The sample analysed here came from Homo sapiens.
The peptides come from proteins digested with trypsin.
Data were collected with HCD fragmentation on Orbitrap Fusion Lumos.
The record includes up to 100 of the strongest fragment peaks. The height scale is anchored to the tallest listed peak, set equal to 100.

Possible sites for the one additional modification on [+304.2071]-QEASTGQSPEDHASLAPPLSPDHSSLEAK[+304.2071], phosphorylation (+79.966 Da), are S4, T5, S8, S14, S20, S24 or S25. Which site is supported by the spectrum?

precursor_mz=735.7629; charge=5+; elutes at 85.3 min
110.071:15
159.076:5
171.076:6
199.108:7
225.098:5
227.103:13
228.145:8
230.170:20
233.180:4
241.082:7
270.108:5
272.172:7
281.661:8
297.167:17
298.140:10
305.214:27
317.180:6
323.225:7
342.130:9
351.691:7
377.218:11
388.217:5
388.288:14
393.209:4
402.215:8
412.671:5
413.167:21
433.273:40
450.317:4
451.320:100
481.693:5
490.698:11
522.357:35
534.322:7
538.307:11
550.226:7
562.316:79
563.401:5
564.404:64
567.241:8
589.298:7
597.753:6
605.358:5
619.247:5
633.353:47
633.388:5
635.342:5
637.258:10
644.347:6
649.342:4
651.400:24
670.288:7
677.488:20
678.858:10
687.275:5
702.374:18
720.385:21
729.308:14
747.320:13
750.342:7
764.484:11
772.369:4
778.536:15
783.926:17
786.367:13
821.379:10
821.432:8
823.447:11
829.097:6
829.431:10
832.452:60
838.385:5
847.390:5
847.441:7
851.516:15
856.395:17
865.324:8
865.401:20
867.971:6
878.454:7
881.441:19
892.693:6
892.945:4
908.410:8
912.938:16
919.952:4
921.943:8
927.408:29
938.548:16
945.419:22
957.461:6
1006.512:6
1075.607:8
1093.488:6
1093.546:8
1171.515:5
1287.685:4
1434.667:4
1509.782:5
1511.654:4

With the modification at S20, the peptide reads [+304.2071]-QEASTGQSPEDHASLAPPLS[+79.9663]PDHSSLEAK[+304.2071]. The ions y7++ at 538.307, y6 at 938.548 and y7 at 1075.607 fit S20 and not S24. y7++ at 538.307, y5 at 851.516 and y6 at 938.548: consistent with S20, not with S25. The modification must be on S20, not on S14, to fit b14++ at 865.401, y13++ at 881.441 and b15++ at 921.943.

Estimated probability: 99%
Matched peaks: 451.320 is y1, 522.357 is y2, 651.400 is y3, 764.484 is y4, 851.516 is y5, 938.548 is y6, 1075.607 is y7, 538.307 is y7++, 1287.685 is y9, 644.347 is y9++, 881.441 is y13++, 649.342 is y15+++, 433.273 is b1, 562.316 is b2, 633.353 is b3, 720.385 is b4, 821.432 is b5, 878.454 is b6, 1006.512 is b7, 1093.546 is b8, 1434.667 is b11, 786.367 is b12++, 865.401 is b14++, 921.943 is b15++, 957.461 is b16++, 633.388 is y3-H2O, 635.342 is y9-H2O++, 678.858 is y10-H3PO4++, 783.926 is y12-H3PO4++, 832.452 is y13-H3PO4++, 867.971 is y14-H3PO4++, 702.374 is b4-H2O, 856.395 is b14-H2O++, 912.938 is b15-H2O++, 534.322 is a2, 605.358 is a3, 159.076 is int AS, 199.108 is int PE-CO, 225.098 is int HS, 227.103 is int PE, 342.130 is int PED, 550.226 is int PEDHA, 637.258 is int PEDHAS, 687.275 is int PPLS[+79.9663]PD, 110.071 is H immonium, 305.214 is whole tag